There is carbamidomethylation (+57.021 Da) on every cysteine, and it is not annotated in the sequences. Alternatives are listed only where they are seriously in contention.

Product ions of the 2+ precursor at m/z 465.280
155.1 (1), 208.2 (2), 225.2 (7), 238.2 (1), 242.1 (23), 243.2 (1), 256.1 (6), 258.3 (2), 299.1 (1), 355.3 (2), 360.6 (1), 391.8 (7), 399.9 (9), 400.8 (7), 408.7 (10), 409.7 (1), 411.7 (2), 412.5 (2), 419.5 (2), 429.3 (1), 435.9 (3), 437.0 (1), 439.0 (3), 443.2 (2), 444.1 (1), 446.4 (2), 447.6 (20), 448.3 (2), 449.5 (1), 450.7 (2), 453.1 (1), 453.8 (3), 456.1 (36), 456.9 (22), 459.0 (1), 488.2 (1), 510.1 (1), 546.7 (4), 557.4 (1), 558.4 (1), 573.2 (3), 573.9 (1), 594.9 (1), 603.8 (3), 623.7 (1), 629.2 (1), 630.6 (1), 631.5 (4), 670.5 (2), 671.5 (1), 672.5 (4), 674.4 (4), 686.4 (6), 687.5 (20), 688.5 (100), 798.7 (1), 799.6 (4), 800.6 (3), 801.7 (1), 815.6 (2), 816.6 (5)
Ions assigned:
242.1 → y2 +SK[+8.0142]
631.5 → b6
688.5 → b7 +G
225.2 → y2-NH3
670.5 → b7-H2O
456.1 → parent-H2O 2+
671.5 → b7-H2O iso1
Putative peptide: ALLLYGGSK[+8.0142] [45%]; else KLNQWLK [20%]
The evidence is split between these peptides.

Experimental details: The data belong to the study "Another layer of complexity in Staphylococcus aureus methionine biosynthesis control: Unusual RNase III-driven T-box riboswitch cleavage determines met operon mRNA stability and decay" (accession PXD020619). The analysed material came from Staphylococcus aureus subsp. aureus str. Newman. The proteins underwent trypsin digestion. Peptide fragmentation: CID. Fragment m/z values are accurate only to about 0.5.